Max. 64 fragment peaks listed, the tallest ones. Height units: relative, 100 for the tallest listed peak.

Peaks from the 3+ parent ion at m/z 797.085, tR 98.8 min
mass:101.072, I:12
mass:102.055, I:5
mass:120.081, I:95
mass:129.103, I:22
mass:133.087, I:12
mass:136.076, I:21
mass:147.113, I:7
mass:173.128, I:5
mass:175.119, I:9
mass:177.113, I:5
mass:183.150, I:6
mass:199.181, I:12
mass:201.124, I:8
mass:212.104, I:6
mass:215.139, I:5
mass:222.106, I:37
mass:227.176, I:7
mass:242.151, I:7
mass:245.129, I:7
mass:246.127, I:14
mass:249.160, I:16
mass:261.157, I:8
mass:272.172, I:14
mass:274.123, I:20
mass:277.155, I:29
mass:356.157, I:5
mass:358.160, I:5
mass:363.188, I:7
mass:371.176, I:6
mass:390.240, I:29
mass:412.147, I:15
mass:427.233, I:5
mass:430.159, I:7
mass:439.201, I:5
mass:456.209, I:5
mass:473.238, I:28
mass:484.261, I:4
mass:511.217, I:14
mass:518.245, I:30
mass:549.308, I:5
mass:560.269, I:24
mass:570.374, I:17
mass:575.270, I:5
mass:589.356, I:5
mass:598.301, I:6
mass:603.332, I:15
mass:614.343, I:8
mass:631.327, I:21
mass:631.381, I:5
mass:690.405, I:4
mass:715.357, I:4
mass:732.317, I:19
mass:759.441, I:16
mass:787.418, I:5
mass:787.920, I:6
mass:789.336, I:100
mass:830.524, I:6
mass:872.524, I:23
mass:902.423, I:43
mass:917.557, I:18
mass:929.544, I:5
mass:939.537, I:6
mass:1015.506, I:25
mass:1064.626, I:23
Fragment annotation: y1 +K 147.11, y2 +N 261.16, y4 +PD 473.24, y5 +S 560.27, y7 +GD 732.32, y8 +G 789.34, y9 +I 902.42, y10 +L 1015.51, b2 +LY 277.16, b3 +L 390.24, b5 +LQ 631.38, b6 +Q 759.44, b7 +I 872.52, b8 +G 929.54, y1-18 129.10, y4-17 456.21, a2 249.16, int LL-28 199.18, int PN 212.10, int LL 227.18, int LQ 242.15, int GPNS 356.16, int QQIG 427.23, immonium Q 101.07, immonium F 120.08, immonium Y 136.08
Putative peptide: LYLLQQIGPNSFLIGGDSPDNK
Chance of being right: 99%
PTMs: none; Explained intensity: 59%; Bonds covered: 14 of 21; Organism: Homo sapiens; Neutral mass: 2388.233 Da

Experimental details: organism=Homo sapiens. Experimental condition: material: kidney tissue; method: LC-MS/MS, Q Exactive HF. Peptides were produced with trypsin as the protease. Fragmentation mode: HCD.